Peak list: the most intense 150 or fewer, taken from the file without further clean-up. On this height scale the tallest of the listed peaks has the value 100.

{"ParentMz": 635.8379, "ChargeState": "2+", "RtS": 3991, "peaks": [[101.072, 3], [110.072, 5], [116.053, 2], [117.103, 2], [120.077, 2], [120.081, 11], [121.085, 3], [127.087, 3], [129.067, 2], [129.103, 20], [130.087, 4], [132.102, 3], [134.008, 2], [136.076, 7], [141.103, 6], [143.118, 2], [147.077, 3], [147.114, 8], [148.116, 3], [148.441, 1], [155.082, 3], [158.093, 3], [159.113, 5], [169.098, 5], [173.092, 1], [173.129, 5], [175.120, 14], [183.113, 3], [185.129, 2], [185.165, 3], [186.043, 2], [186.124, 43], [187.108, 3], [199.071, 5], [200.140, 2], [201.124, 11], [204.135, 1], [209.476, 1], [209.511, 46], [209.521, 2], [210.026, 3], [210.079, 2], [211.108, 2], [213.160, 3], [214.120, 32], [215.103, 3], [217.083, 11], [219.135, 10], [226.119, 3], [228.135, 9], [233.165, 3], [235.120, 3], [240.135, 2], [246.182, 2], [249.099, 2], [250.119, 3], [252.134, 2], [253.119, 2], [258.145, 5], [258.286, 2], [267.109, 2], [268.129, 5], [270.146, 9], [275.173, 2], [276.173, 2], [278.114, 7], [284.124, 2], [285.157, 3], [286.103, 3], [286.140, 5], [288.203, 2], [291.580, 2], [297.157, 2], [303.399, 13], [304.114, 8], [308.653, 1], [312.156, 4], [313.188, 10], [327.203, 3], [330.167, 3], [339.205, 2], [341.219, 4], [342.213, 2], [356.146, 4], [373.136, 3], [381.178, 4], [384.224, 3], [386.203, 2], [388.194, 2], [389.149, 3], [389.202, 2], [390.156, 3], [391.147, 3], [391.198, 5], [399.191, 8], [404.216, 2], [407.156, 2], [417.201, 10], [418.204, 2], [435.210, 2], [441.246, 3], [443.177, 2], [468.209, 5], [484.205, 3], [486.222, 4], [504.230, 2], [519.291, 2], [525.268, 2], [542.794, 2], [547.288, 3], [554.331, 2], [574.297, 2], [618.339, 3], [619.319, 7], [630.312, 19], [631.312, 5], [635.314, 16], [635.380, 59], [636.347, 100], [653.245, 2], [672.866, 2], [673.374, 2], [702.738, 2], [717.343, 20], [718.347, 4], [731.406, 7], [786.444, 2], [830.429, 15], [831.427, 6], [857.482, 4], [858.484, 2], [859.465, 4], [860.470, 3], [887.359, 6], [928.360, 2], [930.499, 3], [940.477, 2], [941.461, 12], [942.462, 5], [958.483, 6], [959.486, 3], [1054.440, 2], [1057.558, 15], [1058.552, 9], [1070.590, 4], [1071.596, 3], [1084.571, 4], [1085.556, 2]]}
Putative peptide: NVVQLSPEEQK
Certainty: almost certain
Next best: none found
Chemical formula: C54H91N15O20; Theoretical neutral mass: 1269.6565 Da; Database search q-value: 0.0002; Neutral mass: 1269.661 Da
Assigned peaks:
147.114  y1
275.173  y2
404.216  y3
630.312  y5
717.343  y6
830.429  y7
958.483  y8
1057.558  y9
214.120  b2
313.188  b3
441.246  b4
554.331  b5
129.103  y1-H2O
130.087  y1-NH3
258.145  y2-NH3
386.203  y3-H2O
940.477  y8-H2O
941.461  y8-NH3
186.124  a2
327.203  internal VVQ
341.219  internal VQL
356.146  internal PEE
443.177  internal SPEE
484.205  internal PEEQ
101.072  imm(Q)
631.312  y5 iso1
718.347  y6 iso1
831.427  y7 iso1
942.462  y8-NH3 iso1
959.486  y8 iso1
1058.552  y9 iso1

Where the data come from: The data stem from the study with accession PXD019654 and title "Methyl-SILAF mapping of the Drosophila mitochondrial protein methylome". The sample material stems from Drosophila melanogaster. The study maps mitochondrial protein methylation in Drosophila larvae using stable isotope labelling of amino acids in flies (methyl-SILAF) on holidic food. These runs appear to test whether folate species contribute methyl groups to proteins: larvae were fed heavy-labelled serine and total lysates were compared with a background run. Protein digestion was performed with trypsin. The spectra were recorded with HCD fragmentation.